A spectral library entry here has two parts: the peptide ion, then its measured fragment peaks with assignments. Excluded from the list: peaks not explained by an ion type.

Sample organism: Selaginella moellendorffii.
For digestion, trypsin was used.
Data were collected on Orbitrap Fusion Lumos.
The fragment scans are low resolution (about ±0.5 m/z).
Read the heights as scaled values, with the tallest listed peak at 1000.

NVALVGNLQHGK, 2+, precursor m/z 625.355
285.23; 129 "b3"
341.34; 60 "y3"
398.32; 116 "b4"
452.38; 51 "y4-NH3"
469.42; 135 "y4"
479.36; 70 "b5-H2O"
519.18; 238 "y10²⁺"
616.68; 1000 "precursor-H2O²⁺"
696.66; 143 "y6"
753.57; 435 "y7"
754.70; 253 "y7+i"
781.57; 131 "b8"
852.74; 409 "y8"
853.66; 255 "y8+i"
965.78; 158 "y9"
1036.90; 122 "y10"
Estimated probability: 99%

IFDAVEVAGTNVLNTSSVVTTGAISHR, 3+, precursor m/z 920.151
675.53; 46 "b6"
774.65; 76 "b7"
775.56; 40 "b7+i"
845.78; 251 "b8"
846.71; 66 "b8+i"
878.93; 219 "y17²⁺"
902.44; 114 "b9"
903.52; 75 "b9+i"
948.94; 136 "y19-H2O²⁺"
957.95; 1000 "y19²⁺"
984.41; 99 "y20-H2O²⁺"
993.49; 670 "y20²⁺"
1003.71; 35 "b10"
1043.02; 308 "y21²⁺"
1107.53; 492 "y22²⁺"
1157.08; 155 "y23²⁺"
Estimated probability: 99%